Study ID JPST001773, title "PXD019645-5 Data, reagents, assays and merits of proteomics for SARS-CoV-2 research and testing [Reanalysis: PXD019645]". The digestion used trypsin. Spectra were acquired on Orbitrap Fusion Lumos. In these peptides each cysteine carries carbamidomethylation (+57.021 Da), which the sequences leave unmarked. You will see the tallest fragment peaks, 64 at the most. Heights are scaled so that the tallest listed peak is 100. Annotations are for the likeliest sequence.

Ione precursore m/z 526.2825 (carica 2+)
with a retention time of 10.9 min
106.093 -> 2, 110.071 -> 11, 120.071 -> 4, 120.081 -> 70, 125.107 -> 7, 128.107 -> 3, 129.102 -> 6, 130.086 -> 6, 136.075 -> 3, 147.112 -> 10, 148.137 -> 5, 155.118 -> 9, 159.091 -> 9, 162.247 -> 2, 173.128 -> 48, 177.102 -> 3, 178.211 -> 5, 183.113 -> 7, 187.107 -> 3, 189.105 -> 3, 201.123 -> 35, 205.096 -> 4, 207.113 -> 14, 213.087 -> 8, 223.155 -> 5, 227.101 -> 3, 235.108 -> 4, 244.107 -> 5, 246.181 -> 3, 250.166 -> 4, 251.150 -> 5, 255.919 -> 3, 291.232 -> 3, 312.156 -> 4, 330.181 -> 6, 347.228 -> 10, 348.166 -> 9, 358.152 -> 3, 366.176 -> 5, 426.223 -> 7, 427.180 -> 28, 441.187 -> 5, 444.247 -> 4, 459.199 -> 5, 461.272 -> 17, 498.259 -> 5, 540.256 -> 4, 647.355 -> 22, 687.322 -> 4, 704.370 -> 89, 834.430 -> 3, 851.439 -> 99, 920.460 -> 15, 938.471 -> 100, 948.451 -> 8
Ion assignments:
* 147.112 = y1
* 246.181 = y2
* 347.228 = y3
* 461.272 = y4
* 647.355 = y5
* 704.370 = y6
* 851.439 = y7
* 426.223 = y7++
* 938.471 = y8
* 201.123 = b2
* 129.102 = y1-H2O
* 130.086 = y1-NH3
* 444.247 = y4-NH3
* 920.460 = y8-H2O
* 183.113 = b2-H2O
* 330.181 = b3-H2O
* 687.322 = b6-H2O
* 173.128 = a2
* 177.102 = internal FG-CO
* 205.096 = internal FG
* 207.113 = internal SF-CO
* 235.108 = internal SF
* 244.107 = internal GW
* 358.152 = internal GWN
* 459.199 = internal GWNT
* 120.081 = Imm-F
* 159.091 = Imm-W
Top hit: LSFGWNTVK (firm, 99%)
Modifications: none
Chemical formula: C50H74N12O13
Theoretical neutral mass: 1050.5498 Da
Precursor error: +0.6 ppm
Intensity explained: 79%
Cleavages seen: 8 of 8